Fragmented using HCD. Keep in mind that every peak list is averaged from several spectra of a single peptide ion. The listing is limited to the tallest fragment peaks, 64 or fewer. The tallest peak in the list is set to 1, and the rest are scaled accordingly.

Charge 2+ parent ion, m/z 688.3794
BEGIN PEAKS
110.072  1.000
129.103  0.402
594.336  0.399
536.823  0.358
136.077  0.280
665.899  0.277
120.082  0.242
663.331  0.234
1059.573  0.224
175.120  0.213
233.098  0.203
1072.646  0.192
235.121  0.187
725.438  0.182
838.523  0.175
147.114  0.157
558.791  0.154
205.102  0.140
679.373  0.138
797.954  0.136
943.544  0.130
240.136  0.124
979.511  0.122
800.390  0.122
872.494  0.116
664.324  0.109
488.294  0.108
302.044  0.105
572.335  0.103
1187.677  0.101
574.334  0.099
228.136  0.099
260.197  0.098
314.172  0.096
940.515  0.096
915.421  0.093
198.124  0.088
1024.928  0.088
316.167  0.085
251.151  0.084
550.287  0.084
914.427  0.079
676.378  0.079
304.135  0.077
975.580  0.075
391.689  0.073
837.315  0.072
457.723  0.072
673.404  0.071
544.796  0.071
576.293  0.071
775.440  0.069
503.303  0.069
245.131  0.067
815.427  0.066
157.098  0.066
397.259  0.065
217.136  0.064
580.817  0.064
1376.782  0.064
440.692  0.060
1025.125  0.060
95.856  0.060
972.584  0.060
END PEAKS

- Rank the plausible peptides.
  #1 TMAPHITQVHIK (prob. 99%)

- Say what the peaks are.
  110.072: imm. H, 129.103: y(1)-H2O, 147.114: y(1), 205.102: a(2), 233.098: b(2), 260.197: y(2), 304.135: b(3), 397.259: y(3), 488.294: y(8)²⁺, 536.823: y(9)²⁺, 558.791: b(10)²⁺, 572.335: y(10)²⁺, 676.378: internal PHITQV, 679.373: precursor-H2O²⁺, 725.438: y(6), 838.523: y(7), 975.580: y(8), 979.511: b(9), 1072.646: y(9)